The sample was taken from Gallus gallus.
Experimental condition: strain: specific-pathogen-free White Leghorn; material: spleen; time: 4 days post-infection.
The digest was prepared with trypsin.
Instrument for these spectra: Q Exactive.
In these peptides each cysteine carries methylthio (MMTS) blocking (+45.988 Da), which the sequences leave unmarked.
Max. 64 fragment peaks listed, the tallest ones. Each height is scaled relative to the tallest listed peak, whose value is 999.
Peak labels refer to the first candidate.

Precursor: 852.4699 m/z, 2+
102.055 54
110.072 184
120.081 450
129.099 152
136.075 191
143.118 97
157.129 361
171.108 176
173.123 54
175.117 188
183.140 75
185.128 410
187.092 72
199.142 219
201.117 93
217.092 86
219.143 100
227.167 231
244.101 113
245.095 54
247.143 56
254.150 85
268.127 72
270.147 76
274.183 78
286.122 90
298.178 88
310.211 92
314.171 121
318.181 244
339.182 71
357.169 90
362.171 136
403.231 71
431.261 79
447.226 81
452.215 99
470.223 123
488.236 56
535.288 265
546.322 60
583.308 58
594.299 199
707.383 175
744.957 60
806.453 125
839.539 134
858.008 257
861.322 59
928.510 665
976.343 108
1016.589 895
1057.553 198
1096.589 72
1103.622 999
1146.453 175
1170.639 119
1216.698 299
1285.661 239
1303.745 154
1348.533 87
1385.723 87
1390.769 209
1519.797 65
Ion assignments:
mz,ion
1103.62,y10
1016.59,y9
120.08,F immonium
185.13,b2
1216.70,y11
1390.77,y13
594.30,y5
175.12,y1
707.38,y6
1303.75,y12
806.45,y7
470.22,b5-H2O
314.17,b3
310.21,int PIV
298.18,int ISP
447.23,y4
1519.80,y14
583.31,b6-H2O
488.24,b5
102.06,E immonium
Top hit: ALESSISPIVIFASNR - near certain, 99%
Modifications: none; Monoisotopic mass: 1702.9254 Da; Observed mass: 1702.925 Da
Likely co-fragmented peptide: AVFVDLEPTVIDEVR [z=2] - b3 318.18, y3 403.23, y8 928.51, y9 1057.55, y10 1170.64, y11 1285.66